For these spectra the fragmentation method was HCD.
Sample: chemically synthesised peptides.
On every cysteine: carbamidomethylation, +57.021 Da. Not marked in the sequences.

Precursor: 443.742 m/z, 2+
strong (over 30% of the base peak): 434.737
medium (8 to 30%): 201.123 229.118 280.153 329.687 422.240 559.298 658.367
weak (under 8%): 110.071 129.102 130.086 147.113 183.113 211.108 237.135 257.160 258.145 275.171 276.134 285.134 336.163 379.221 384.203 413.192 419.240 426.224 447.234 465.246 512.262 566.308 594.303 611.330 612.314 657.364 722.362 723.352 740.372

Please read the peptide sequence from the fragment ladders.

The neutral mass calculated from the precursor m/z 443.742 and charge 2+ is 885.469 Da.

y series, read from the C-terminus, beginning at water plus a proton (19.018):
y1 147.113: +128.095 = K
y2 275.171: +128.058 = Q
y3 422.240: +147.069 = F
y4 559.298: +137.058 = H
y5 658.367: +99.069 = V
Step from the final y ion to the whole peptide (MH+): 228.11 = perhaps D + L/I, or E + V, or M + P (order unknown)

Take a proton (1.007) as the start and read the b series from the N-terminus:
b2 229.118: +228.111 = perhaps D + L/I, or E + V, or M + P (order unknown)
b4 465.246: +236.128 = perhaps H + V (order unknown)
b5 612.314: +147.068 = F
b6 740.372: +128.058 = Q
What is left from the last b ion to MH+ less water: 128.09 = K

Combined: [228.111]VHFQK. These steps give only the mass of each gap.

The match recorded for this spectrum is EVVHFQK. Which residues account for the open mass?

228.111 Da is EV, whose residues add up to 228.111.
Whole peptide: calculated 885.471 Da, measured 885.469.

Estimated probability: 99%
Ions assigned: 110.071 is immonium H, 129.102 is y1-H2O, 130.086 is y1-NH3, 147.113 is y1, 201.123 is a2, 211.108 is b2-H2O, 229.118 is b2, 237.135 is internal VH, 257.160 is y2-H2O, 258.145 is y2-NH3, 275.171 is y2, 276.134 is internal FQ, 280.153 is y4^2, 285.134 is internal HF, 329.687 is y5^2, 379.221 is y6^2, 384.203 is internal VHF, 413.192 is internal HFQ, 422.240 is y3, 434.737 is parent-H2O^2, 447.234 is b4-H2O, 465.246 is b4, 512.262 is internal VHFQ, 559.298 is y4, 594.303 is b5-H2O, 612.314 is b5, 658.367 is y5, 722.362 is b6-H2O, 723.352 is b6-NH3, 740.372 is b6